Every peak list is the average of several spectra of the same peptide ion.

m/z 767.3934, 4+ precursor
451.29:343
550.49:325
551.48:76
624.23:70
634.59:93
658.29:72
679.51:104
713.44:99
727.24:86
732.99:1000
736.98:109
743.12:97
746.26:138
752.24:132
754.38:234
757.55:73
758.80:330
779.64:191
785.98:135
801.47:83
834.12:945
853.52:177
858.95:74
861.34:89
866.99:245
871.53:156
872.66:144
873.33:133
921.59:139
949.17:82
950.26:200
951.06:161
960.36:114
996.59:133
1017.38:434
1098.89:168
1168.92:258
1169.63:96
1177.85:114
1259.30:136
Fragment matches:
- 451.29: y1 +K(itraq8)
- 550.49: y2 +V
- 713.44: y3 +Y
- 871.53: y5 +GT
- 996.59: b6
- 679.51: b9++ +FTL
- 736.98: b10++ +D
- 801.47: b11++ +E
- 960.36: b14++ +DTT
- 1017.38: b15++ +N
- 1098.89: b16++ +Y
- 1177.85: b18++ +GT
- 1259.30: b19++ +Y
- 853.52: y5-H2O
- 551.48: y2 isotope
Possible peptides:
#1 (itraq8)-STRPYSFTLDEDTTNYGTYVK(itraq8) 99%
PTMs: an iTRAQ 8-plex tag on the N-terminus and an iTRAQ 8-plex tag on K21 | Formula: C123[13C]14H208N32[15N]2O45 | Explained intensity: 33% | Backbone bonds with an ion: 10 of 20 | Protein's organism: Arabidopsis thaliana | Residues the ladder does not order: S1-S6, F7-L9, D12-T14, G17-T18

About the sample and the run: Sampled organism(s): Arabidopsis thaliana. Which fragmentation method? CID. Low-resolution MS/MS; allow 0.5 m/z on fragment masses.